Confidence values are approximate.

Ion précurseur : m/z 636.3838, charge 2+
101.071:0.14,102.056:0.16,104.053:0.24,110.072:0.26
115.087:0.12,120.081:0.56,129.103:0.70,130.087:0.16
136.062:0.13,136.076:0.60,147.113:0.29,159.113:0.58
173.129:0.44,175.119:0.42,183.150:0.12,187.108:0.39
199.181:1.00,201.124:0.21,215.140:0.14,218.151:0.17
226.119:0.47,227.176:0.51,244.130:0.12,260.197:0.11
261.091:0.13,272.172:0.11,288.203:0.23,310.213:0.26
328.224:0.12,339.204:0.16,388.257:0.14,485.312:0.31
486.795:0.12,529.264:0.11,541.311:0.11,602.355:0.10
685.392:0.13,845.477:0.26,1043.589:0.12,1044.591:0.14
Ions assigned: 147.113 -> y1 +K; 218.151 -> y2 +A; 388.257 -> y4 +AV; 602.355 -> y6 +VD; 845.477 -> y9 +SGV; 227.176 -> b2 +IL; 328.224 -> b3 +T; 129.103 -> y1-H2O; 130.087 -> y1-NH3; 201.124 -> y2-NH3; 310.213 -> b3-H2O; 199.181 -> a2; 226.119 -> internal VSG-H2O; 244.130 -> internal VSG
Sequences that fit:
* ILTVSGVVDAVAK (almost certain, 99%)
Molecular formula: C57H102N14O18; Error: +2.7 ppm; Explained intensity: 43%; Bonds covered: 7 of 12; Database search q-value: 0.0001; From protein: KH domain RNA binding protein (NCU09237, Q7SCU3); Protein's organism: Neurospora crassa; Measured neutral mass: 1270.753 Da

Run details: Origin (species): Neurospora crassa. For digestion, trypsin was used. Tandem mass spectra were obtained on Q Exactive.